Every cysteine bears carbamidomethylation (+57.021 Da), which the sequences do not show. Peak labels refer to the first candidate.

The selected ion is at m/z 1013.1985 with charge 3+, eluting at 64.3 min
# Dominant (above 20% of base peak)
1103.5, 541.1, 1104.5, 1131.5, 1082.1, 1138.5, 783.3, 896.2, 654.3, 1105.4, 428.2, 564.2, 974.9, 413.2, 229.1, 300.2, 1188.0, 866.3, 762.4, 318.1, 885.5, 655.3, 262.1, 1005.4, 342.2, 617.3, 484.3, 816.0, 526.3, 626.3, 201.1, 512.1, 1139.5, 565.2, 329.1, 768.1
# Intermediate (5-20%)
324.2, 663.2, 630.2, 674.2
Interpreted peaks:
| m/z | ion |
|---|---|
| 564.2 | y4 |
| 663.2 | y5 |
| 762.4 | y6 |
| 1103.5 | y9 |
| 626.3 | y10^2 |
| 300.2 | b3 |
| 413.2 | b4 |
| 512.1 | b5 |
| 617.3 | b11^2 |
| 674.2 | b12^2 |
| 1082.1 | b19^2 |
| 1138.5 | b20^2 |
| 1188.0 | b21^2 |
| 885.5 | b16-H2O^2 |
| 484.3 | a5 |
| 565.2 | y4+i |
| 1104.5 | y9+i |
Top hit: LGELVDEHQPDIIINTFPMIVVPEYR (prob. 0.90)
Calculated monoisotopic mass: 3036.5630 Da
Mass error: +3.5 ppm
Intensity explained: 45%
Bonds covered: 11 of 25
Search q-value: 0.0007
Precursor neutral mass: 3036.574 Da
Order not shown by the fragments: L1-E3, D6-D11, I13-T16, P18-M19, P23-R26

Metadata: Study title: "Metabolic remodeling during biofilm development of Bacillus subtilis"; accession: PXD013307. The material is from Bacillus subtilis subsp. subtilis NCIB 3610 = ATCC 6051 = DSM 10. Digestion protease: trypsin. Fragmentation | HCD. Fragment tolerance: 0.5 m/z.